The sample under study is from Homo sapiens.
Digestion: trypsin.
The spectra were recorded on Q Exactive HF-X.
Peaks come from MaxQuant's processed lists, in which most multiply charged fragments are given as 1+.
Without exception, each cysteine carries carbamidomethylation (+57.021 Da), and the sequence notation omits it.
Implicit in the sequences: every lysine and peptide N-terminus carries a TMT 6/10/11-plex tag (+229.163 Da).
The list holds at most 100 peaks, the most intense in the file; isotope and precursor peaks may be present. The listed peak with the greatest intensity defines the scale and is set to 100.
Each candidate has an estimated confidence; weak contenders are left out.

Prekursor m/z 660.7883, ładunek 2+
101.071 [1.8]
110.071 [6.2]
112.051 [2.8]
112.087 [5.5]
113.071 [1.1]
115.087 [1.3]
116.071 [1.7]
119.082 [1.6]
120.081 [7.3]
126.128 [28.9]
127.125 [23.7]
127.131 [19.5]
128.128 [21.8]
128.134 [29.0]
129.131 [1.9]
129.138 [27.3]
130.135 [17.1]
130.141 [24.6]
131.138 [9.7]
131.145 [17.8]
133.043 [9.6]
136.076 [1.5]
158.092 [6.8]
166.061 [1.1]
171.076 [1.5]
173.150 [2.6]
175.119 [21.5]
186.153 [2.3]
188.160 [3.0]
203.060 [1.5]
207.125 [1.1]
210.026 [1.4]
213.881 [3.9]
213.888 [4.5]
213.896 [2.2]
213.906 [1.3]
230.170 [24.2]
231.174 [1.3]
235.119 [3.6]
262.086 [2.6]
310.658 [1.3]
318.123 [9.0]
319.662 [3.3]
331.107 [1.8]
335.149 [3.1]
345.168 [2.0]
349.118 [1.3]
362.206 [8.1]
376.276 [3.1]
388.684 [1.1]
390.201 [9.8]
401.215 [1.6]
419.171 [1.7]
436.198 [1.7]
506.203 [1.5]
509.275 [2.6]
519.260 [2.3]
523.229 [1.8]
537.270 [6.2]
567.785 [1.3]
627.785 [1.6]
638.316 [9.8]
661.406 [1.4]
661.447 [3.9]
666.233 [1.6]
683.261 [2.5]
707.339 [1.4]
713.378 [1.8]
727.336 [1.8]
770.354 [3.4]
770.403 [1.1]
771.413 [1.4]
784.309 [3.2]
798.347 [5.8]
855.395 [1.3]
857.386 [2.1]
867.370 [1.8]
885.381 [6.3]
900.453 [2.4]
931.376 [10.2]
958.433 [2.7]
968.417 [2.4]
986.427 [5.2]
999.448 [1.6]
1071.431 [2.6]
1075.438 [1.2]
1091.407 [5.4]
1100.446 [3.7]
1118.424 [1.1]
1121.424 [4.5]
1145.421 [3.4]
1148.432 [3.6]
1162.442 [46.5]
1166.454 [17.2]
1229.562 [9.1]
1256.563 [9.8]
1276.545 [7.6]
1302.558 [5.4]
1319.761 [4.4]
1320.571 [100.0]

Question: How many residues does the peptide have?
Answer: Length: 8 residues.

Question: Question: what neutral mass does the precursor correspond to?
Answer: 1319.562 Da [(m/z − 1.00728) × 2].

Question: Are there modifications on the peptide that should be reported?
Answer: None to report.

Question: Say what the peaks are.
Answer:
- Imm-R-NH3, 112.09
- Imm-F, 120.08
- tag reporter, 126.13
- tag reporter, 127.13
- tag reporter, 127.13
- tag reporter, 128.13
- tag reporter, 128.13
- tag reporter, 129.13
- tag reporter, 129.14
- tag reporter, 130.14
- tag reporter, 130.14
- tag reporter, 131.14
- tag reporter, 131.15
- Imm-C(cam), 133.04
- y1-NH3+, 158.09
- y1+, 175.12
- intact tag, 230.17
- intact tag isotope, 231.17
- y2-NH3+, 318.12
- int(TCS-H2O), 331.11
- y2+, 335.15
- int(TCS), 349.12
- a1+, 362.21
- b1+, 390.20
- y3-NH3+, 419.17
- y3+, 436.20
- y4-NH3+, 506.20
- a2+, 509.28
- b2-H2O+, 519.26
- y4+, 523.23
- b2+, 537.27
- b3+, 638.32
- y5-NH3+, 666.23
- y5+, 683.26
- a4+, 770.35
- y6+, 784.31
- b4+, 798.35
- a5+, 857.39
- b5-H2O+, 867.37
- b5+, 885.38
- y7+, 931.38
- a6+, 958.43
- b6-H2O+, 968.42
- b6+, 986.43
- precursor+, 1320.57

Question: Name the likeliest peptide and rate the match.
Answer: CFTCSTCR (prob. 99%)

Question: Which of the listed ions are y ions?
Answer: y1, y2, y3, y4, y5, y6 and y7.

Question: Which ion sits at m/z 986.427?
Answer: At m/z 986.427 the ion is b6+, which denotes the first 6 residues (CFTCST), charge 1+.

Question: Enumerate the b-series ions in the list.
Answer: b1, b2, b3, b4, b5 and b6.

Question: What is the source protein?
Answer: LIM domain transcription factor LMO4 (LMO4, P61968), residues 112 to 119.